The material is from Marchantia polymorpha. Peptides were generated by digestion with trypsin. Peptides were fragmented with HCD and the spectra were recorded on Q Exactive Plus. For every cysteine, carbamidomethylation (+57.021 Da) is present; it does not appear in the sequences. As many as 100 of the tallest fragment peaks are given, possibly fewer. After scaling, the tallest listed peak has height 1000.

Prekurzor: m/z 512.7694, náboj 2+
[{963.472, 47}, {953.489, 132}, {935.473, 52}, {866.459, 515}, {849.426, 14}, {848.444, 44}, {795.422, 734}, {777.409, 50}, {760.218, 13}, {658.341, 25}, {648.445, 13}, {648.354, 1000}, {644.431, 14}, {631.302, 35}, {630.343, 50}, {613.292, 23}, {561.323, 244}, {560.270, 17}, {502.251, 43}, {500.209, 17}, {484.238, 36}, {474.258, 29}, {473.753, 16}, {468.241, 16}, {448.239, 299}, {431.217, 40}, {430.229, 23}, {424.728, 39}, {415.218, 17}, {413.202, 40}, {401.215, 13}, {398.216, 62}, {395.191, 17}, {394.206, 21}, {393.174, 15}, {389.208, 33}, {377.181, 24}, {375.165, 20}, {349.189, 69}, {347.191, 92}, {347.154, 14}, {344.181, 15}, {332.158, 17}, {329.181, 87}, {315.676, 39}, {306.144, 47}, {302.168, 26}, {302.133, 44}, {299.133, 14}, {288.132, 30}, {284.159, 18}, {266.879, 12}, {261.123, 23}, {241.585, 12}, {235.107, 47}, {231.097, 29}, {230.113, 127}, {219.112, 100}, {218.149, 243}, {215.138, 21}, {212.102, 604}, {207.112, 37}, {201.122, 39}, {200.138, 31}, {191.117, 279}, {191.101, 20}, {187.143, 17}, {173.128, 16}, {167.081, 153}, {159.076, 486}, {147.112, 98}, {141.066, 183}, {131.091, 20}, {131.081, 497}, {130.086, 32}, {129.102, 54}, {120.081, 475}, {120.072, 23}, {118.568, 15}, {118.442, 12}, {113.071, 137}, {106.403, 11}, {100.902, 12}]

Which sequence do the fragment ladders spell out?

At charge 2+, a precursor m/z of 512.7694 gives a neutral mass of 1023.524 Da.

Starting from water plus a proton (19.018), the y series reads from the C-terminus:
y1 147.112: +128.094 = K
y2 218.149: +71.037 = A
y3 347.191: +129.042 = E
y4 448.239: +101.048 = T
y5 561.323: +113.084 = L/I
y6 648.354: +87.031 = S
y7 795.422: +147.068 = F
y8 866.459: +71.037 = A
y9 953.489: +87.030 = S
The last y ion falls 71.04 short of MH+, which corresponds to A

The b series is read from the N-terminus and starts from a proton (1.007):
b2 159.076: +158.069 = possibly A + S, or G + T
b3 230.113: +71.037 = A
b4 377.181: +147.068 = F

The spectrum is assigned to ASAFSLTEAK, calculated mass 1023.524 Da. The ladders do not distinguish L from I.

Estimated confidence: very strong, 99%
Annotated peaks: imm(F) at 120.081, y1-H2O at 129.102, y1-NH3 at 130.086, a2 at 131.081, b2-H2O at 141.066, y1 at 147.112, b2 at 159.076, LT-CO internal at 187.143, AF-CO internal at 191.117, y2-H2O at 200.138, y2-NH3 at 201.122, FS-CO internal at 207.112, b3-H2O at 212.102, LT internal at 215.138, y2 at 218.149, AF internal at 219.112, b3 at 230.113, TE internal at 231.097, FS internal at 235.107, SLT-H2O internal at 284.159, SAF-H2O internal at 288.132, TEA internal at 302.133, SLT internal at 302.168, SAF internal at 306.144, y6-H2O^2 at 315.676, y3-H2O at 329.181, LTE internal at 344.181, y3 at 347.191, b4 at 377.181, y7-H2O^2 at 389.208, SAFS internal at 393.174, y7^2 at 398.216, LTEA internal at 415.218, y8-H2O^2 at 424.728, y4-H2O at 430.229, y4-NH3 at 431.217, y4 at 448.239, y9-H2O^2 at 468.241, y5 at 561.323, y6-H2O at 630.343, y6 at 648.354, y7-H2O at 777.409, y7 at 795.422, y8-H2O at 848.444, y8-NH3 at 849.426, y8 at 866.459, y9-H2O at 935.473, y9 at 953.489